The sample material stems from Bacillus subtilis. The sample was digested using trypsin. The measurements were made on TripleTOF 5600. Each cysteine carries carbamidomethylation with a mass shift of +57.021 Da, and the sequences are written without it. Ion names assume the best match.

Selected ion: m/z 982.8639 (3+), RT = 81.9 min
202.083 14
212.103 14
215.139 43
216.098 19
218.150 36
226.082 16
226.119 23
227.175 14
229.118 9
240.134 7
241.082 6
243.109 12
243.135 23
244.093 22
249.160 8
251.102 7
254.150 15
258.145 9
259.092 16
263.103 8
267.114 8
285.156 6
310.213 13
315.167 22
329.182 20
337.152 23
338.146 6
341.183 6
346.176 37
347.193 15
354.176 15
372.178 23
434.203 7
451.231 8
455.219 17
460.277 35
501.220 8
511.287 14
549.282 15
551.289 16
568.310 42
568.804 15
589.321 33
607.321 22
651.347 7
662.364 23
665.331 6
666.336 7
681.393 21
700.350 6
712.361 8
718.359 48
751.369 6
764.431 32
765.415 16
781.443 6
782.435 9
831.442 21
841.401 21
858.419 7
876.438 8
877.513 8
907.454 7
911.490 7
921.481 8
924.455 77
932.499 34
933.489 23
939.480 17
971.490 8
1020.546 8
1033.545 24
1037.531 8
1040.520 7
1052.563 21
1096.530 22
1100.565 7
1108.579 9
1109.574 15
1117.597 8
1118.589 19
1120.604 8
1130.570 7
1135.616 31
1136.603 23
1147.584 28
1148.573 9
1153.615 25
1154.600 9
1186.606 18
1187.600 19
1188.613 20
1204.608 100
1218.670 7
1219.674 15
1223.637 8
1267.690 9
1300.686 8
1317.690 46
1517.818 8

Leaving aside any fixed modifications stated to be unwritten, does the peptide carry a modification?
No modification to report.

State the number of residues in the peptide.
27 amino acid residues.

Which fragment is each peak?
1204.608 -> y11 | 718.359 -> y6 | 1317.690 -> y12 | 215.139 -> internal-LT | 568.310 -> b11-H2O²⁺ | 218.150 -> y2 | 460.277 -> y4 | 932.499 -> y8 | 589.321 -> y5 | 1135.616 -> b11-H2O | 1147.584 -> y10 | 1153.615 -> b11 | 1033.545 -> y9 | 226.119 -> b4-H2O²⁺ | 1136.603 -> b11-NH3 | 243.135 -> internal-IE | 372.178 -> internal-IEE | 244.093 -> b2 | 607.321 -> b6-H2O | 315.167 -> internal-SNL | 1052.563 -> b10 | 831.442 -> y7 | 1188.613 -> y11-NH3 isotope | 329.182 -> y3-H2O | 1187.600 -> y11-NH3 | 216.098 -> a2 | 1186.606 -> y11-H2O | 939.480 -> b9 | 259.092 -> internal-EE | 226.082 -> b2-H2O | 568.804 -> b11-NH3²⁺ | 354.176 -> b3-H2O | 254.150 -> internal-PGV | 347.193 -> y3 | 202.083 -> internal-SN | 227.175 -> internal-LL | 501.220 -> internal-EELE | 451.231 -> b4-H2O | 712.361 -> b7 | 921.481 -> b9-H2O | 1517.818 -> y14 | 1300.686 -> b24²⁺ | 1130.570 -> y10-NH3 | 251.102 -> internal-YS | 911.490 -> a9 | 700.350 -> y6-H2O | 285.156 -> internal-LGN | 341.183 -> internal-PGVS | 241.082 -> internal-EE-H2O

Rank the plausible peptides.
ENKPGVSNLLTIYSILGNTTIEELEAK
Certainty: 99%

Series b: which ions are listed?
b2, b7, b9, b10, b11 and b24.